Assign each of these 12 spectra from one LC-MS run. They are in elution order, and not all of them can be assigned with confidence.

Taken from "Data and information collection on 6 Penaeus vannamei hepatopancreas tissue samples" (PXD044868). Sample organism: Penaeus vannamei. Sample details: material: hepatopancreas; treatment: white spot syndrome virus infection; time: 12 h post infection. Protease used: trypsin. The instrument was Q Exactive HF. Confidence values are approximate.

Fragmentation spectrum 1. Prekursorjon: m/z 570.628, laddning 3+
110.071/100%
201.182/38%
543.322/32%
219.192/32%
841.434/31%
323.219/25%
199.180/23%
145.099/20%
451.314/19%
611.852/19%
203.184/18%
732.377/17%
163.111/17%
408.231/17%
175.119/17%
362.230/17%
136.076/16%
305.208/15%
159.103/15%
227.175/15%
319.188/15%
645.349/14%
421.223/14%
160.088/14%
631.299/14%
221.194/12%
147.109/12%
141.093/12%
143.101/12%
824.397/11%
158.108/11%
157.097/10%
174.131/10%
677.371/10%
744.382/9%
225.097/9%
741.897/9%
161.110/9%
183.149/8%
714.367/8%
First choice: [iTRAQ8plex]-GPADSHPLGGRPMN
How sure: 90%
Other candidates: none
Calculated mass: 1708.8622 Da | Matched intensity: 32% | Protein match: Tyrosine-protein kinase (Src, A0A222NUJ6) | Precursor neutral mass: 1708.862 Da
Annotated peaks: 110.07 immonium H, 841.43 y8+, 732.38 b5+, 362.23 b1+, 645.35 b4+, 421.22 y8++, 631.30 y6+, 824.40 y8-NH3+, 744.38 y7+, 714.37 b5-H2O+

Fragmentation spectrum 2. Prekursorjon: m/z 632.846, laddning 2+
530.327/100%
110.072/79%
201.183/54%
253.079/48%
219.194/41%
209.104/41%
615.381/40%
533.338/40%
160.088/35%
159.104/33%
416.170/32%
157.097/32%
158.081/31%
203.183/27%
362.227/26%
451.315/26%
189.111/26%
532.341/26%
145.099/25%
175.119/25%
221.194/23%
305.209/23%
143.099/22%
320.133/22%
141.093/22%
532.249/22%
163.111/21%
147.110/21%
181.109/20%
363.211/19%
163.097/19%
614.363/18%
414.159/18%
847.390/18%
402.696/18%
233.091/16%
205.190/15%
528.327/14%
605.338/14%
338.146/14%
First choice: HAEVEFTK[iTRAQ8plex]
How sure: 30%
Other candidates: none
Precursor neutral mass: 1263.677 Da
Annotated peaks: 110.07 immonium H, 209.10 b2+, 451.32 y1+, 320.13 b3-H2O+, 181.11 a2+, 338.15 b3+

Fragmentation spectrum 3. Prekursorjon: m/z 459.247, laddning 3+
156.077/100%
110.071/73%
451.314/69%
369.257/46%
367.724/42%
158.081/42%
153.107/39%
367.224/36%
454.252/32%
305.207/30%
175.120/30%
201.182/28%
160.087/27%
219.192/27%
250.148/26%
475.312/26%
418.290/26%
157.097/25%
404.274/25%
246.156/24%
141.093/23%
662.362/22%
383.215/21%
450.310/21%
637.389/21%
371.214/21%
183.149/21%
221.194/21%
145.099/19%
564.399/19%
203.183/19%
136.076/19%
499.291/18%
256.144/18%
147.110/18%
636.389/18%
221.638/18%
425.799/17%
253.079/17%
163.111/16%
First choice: [iTRAQ8plex]-LEDM[Oxidation]LAHAR
How sure: 99%
Other candidates: none
Calculated mass: 1374.7232 Da | Matched intensity: 20% | Precursor neutral mass: 1374.719 Da
Annotated peaks: 110.07 immonium H, 454.25 y4+, 175.12 y1+, 418.29 b1+, 246.16 y2+, 662.36 b3+, 383.22 y3+

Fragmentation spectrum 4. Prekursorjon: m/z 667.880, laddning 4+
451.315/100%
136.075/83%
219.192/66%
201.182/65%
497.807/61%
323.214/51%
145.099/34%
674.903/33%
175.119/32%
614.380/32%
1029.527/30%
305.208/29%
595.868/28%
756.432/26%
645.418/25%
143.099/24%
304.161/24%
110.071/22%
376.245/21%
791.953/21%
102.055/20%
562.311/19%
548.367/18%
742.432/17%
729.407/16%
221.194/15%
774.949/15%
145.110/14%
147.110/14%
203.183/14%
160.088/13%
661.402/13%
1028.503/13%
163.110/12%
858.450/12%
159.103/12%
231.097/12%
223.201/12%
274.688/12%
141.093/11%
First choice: [iTRAQ8plex]-K[iTRAQ8plex]VEALGN[Deamidated]GSTAAEGEPPK[iTRAQ8plex]
How sure: 40%
Other candidates: none
Precursor neutral mass: 2667.491 Da
Annotated peaks: 451.32 y1+, 323.21 y3++, 645.42 y3+, 102.06 immonium E, 548.37 y2+, 774.95 b10-H2O++, 661.40 b7++, 274.69 y2++

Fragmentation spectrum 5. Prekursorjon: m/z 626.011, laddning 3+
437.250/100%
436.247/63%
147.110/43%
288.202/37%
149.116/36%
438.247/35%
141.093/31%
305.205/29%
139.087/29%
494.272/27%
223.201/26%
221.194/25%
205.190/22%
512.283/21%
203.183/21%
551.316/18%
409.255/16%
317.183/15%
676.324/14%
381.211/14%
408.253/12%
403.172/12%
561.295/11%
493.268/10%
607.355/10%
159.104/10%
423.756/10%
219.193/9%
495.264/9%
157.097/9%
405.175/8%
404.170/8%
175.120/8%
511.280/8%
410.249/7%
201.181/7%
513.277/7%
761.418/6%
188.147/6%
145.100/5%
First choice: [iTRAQ8plex]-RGDQILNVN[Deamidated]GTDLR
How sure: 98%
Other candidates: none
Calculated mass: 1875.0117 Da | Matched intensity: 15% | Protein match: Disks large 1 tumor suppressor protein (C7M84_007883, A0A423TB42) | Precursor neutral mass: 1875.011 Da
Annotated peaks: 288.20 y2+, 551.32 b7++, 317.18 b3++, 676.32 y6+, 381.21 b4++, 561.30 y5+, 175.12 y1+, 761.42 b4+

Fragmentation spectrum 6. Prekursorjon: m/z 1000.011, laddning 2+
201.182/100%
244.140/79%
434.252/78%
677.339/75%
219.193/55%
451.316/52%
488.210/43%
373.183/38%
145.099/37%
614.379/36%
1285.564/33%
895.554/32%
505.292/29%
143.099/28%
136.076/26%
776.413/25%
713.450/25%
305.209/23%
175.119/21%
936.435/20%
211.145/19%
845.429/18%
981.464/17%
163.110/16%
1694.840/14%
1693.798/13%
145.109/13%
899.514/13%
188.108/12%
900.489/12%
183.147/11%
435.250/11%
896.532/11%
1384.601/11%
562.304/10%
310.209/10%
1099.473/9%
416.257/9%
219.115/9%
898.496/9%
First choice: [iTRAQ8plex]-EAGDVC[Carbamidomethyl]YADVYK[iTRAQ8plex] picked at isotope +1
How sure: 99%
Other candidates: none
Calculated mass: 1997.0026 Da | Matched intensity: 40% | Protein match: RRM domain-containing protein (C7M84_016913, A0A423SLM2) | Precursor neutral mass: 1998.007 Da (M+1 peak)
Annotated peaks: 434.25 b1+, 677.34 b4+, 451.32 y1+, 614.38 y2+, 1285.56 b9+, 505.29 b2+, 136.08 immonium Y, 776.41 b5+, 713.45 y3+, 305.21 intact tag, 936.44 b6+, 899.51 y5+, 562.30 b3+

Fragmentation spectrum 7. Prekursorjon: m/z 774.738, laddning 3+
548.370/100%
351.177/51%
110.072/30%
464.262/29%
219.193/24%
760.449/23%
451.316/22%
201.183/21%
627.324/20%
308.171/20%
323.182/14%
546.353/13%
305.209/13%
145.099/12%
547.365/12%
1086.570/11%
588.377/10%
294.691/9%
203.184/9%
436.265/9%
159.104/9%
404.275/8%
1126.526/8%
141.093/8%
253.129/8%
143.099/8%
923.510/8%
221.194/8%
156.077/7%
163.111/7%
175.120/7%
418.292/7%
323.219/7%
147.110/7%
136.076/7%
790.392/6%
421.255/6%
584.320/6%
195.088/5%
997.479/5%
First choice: [iTRAQ8plex]-TYANDGAEFGGSLFHK[iTRAQ8plex]
How sure: 65%
Other candidates: none
Precursor neutral mass: 2321.192 Da
Annotated peaks: 110.07 immonium H, 451.32 y1+, 305.21 intact tag, 588.38 y2+, 294.69 y2++, 1126.53 b8+, 136.08 immonium Y, 997.48 b7+

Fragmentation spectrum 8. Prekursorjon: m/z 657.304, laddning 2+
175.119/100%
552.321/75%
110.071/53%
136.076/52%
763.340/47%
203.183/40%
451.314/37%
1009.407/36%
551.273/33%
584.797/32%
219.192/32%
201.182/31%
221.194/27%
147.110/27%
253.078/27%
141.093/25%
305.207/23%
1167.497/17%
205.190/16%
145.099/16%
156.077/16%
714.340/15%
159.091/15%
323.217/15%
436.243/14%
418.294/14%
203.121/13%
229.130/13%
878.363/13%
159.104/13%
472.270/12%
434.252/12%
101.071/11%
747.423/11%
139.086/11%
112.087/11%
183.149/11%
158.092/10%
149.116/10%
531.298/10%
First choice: [iTRAQ8plex]-MDYFYDR
How sure: 98%
Other candidates: none
Calculated mass: 1312.6065 Da | Matched intensity: 28% | Protein match: Metalloendopeptidase (C7M84_007955, A0A423TAW0) | Precursor neutral mass: 1312.593 Da
Annotated peaks: 175.12 y1+, 136.08 immonium Y, 763.34 y5+, 551.27 b2+, 714.34 b3+, 878.36 y6+, 112.09 immonium R-NH3, 158.09 y1-NH3+

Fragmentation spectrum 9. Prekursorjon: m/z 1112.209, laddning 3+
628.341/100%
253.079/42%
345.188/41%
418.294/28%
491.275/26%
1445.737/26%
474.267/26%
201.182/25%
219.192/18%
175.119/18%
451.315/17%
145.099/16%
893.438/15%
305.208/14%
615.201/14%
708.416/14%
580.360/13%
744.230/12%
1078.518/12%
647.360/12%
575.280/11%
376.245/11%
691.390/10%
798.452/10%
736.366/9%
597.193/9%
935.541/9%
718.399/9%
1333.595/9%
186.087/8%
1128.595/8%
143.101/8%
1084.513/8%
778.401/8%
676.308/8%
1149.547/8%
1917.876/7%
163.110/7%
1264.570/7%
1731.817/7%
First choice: [iTRAQ8plex]-INDMN[Deamidated]GQADSLVESGQFDTANIQEK[iTRAQ8plex] picked at isotope +1
How sure: 50%
Other candidates: [iTRAQ8plex]-INDMN[Deamidated]GQADSLVESGQ[Deamidated]FDTANIQEK[iTRAQ8plex], probability 35%
The 1 Da shift has two readings: isotope or deamidation.
Protein match: Spectrin alpha chain (C7M84_018870, A0A3R7LUE4) | Precursor neutral mass: 3333.605 Da (M+1 peak)
Annotated peaks (best match): 418.29 b1+, 451.32 y1+, 893.44 b5+, 305.21 intact tag, 708.42 y3+, 580.36 y2+, 1078.52 b7+, 647.36 b3+, 691.39 y3-NH3+, 935.54 y5+, 1333.60 b10-H2O+, 778.40 b4+, 1149.55 b8+, 1264.57 b9+

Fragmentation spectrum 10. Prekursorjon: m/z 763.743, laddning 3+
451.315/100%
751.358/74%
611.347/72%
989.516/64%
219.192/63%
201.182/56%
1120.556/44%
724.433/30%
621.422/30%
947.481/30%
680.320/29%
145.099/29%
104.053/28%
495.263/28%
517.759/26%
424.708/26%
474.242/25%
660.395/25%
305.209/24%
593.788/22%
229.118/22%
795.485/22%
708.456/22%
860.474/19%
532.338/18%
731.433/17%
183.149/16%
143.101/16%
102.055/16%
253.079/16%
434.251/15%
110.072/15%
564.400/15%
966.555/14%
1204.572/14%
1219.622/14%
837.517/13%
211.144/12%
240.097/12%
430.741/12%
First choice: [iTRAQ8plex]-EMDAPVSSTVELLC[Carbamidomethyl]K[iTRAQ8plex] picked at isotope +2
How sure: 99%
Other candidates: none
Calculated mass: 2286.2061 Da | Matched intensity: 40% | Protein match: Major facilitator superfamily (MFS) profile domain-containing protein (C7M84_015037, A0A3R7LX79) | Precursor neutral mass: 2288.207 Da (M+2 peak)
Annotated peaks: 451.32 y1+, 751.36 b4+, 611.35 y2+, 724.43 y3+, 947.48 b6+, 680.32 b3+, 104.05 immonium M, 305.21 intact tag, 102.06 immonium E, 434.25 b1+, 966.56 y5+, 1204.57 b9-H2O+, 837.52 y4+

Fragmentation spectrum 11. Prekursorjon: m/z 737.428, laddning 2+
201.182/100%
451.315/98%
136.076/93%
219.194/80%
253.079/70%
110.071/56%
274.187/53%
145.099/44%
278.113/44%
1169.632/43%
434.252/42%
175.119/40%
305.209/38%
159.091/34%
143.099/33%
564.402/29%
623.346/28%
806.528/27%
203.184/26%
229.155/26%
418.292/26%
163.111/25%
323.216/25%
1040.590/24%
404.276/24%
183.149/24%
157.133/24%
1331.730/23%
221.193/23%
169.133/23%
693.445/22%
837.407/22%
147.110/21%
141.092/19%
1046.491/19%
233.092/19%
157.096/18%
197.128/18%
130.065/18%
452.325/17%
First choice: no confident match
Precursor neutral mass: 1472.841 Da

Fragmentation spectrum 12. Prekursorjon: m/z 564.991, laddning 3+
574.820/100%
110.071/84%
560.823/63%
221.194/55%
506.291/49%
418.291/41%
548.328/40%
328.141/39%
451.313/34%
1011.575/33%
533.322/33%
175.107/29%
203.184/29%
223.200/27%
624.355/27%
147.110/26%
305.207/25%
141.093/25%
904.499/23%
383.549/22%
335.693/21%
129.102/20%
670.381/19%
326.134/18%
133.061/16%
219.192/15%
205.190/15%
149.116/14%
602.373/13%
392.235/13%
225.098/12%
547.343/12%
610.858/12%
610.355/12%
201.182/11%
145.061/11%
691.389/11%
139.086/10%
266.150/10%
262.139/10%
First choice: [iTRAQ8plex]-IDHIIDHVIASGV
How sure: 99%
Other candidates: none
Calculated mass: 1691.9513 Da | Matched intensity: 44% | Protein match: VWFA domain-containing protein (C7M84_023861, A0A423U2M5) | Precursor neutral mass: 1691.951 Da
Annotated peaks: 574.82 b7++, 110.07 immonium H, 506.29 b6++, 418.29 b1+, 1011.58 b6+, 533.32 b2+, 175.11 y2+, 624.36 b8++, 335.69 b3++, 670.38 b3+, 392.24 b4++, 145.06 internal SG, 262.14 y3+